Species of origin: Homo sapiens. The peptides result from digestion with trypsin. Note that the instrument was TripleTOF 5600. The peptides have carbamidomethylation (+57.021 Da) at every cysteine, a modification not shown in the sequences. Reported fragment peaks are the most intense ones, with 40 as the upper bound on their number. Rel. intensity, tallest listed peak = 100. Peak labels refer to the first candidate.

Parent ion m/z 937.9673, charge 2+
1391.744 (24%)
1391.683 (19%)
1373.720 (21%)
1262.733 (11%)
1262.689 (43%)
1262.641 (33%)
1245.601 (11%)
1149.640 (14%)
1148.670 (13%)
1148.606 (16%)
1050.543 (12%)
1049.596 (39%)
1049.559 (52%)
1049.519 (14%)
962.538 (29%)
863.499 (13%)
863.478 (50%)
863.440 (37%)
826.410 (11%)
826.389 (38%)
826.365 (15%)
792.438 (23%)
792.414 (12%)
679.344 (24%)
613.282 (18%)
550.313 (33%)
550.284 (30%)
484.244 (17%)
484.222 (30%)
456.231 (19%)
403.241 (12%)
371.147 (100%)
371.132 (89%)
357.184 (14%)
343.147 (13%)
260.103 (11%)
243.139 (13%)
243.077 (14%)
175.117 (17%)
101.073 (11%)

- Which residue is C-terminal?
  R = arginine.

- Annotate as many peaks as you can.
  y1+	175.117
y5+	679.344
y6+	792.414
y7+	863.478
y8+	962.538
y9+	1049.559
y11+	1262.689
y12+	1391.744
b2+	243.077
b3+	371.132
b4+	484.222
b7+	826.365
y12-H2O+	1373.720
a3+	343.147

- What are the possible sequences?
  (pyro)-QMQLENVSVALEFLDR - 0.99

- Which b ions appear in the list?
  b2, b3, b4 and b7.